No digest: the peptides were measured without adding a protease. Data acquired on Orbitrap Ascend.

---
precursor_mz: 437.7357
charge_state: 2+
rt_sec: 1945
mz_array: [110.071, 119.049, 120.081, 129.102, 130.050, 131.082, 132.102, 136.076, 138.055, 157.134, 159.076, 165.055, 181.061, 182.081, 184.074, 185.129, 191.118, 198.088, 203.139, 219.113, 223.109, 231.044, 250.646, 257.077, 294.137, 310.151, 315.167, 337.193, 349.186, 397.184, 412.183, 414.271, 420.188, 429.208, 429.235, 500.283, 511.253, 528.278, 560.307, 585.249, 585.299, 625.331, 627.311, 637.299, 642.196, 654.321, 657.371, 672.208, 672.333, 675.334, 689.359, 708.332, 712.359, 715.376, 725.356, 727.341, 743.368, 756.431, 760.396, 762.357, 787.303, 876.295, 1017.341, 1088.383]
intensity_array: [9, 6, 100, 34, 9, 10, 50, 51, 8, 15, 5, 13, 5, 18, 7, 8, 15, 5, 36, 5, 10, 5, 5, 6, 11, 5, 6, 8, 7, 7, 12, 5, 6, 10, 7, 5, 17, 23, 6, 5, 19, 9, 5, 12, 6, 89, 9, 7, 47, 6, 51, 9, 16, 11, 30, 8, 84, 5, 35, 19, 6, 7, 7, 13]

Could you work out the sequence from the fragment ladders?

Converting the precursor at m/z 437.7357 (2+) to neutral mass gives 873.457 Da.

y series (read from the C-terminus; start 19.018, water plus a proton):
y1 132.102: +113.084 = L/I
y2 203.139: +71.037 = A
y? 560.307: +357.168 = a stretch that the mass alone does not identify
y? 675.334: +115.027 = D
Gap between the last y ion and the whole peptide (MH+): 199.13 = a gap, perhaps A + K

From the N-terminus, the b series, with one proton (1.007) as its origin:
b? 315.167: +314.160 = a gap, perhaps K + W
b? 429.208: +114.041 = N
b? 528.278: +99.070 = V
b? 585.299: +57.021 = G
b? 672.333: +87.034 = S
b? 743.368: +71.035 = A
How far from the last b ion to MH+ minus water? 113.09 = L/I

Reading, N- to C-terminus: [199.13]DNVGSAL (unresolved stretches are given as masses). Any L could be I.

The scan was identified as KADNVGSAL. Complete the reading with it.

199.13 Da is KA, whose residues add up to 199.132.
Whole peptide: calculated 873.456 Da, measured 873.457.

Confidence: 99%
Assigned peaks: 131.08 = SA-CO internal; 132.10 = y1; 159.08 = SA internal; 185.13 = y2-H2O; 203.14 = y2; 315.17 = b3; 412.18 = b4-NH3; 429.21 = b4; 500.28 = a5; 511.25 = b5-NH3; 528.28 = b5; 560.31 = y6; 585.30 = b6; 654.32 = b7-H2O; 672.33 = b7; 675.33 = y7; 715.38 = a8; 725.36 = b8-H2O; 743.37 = b8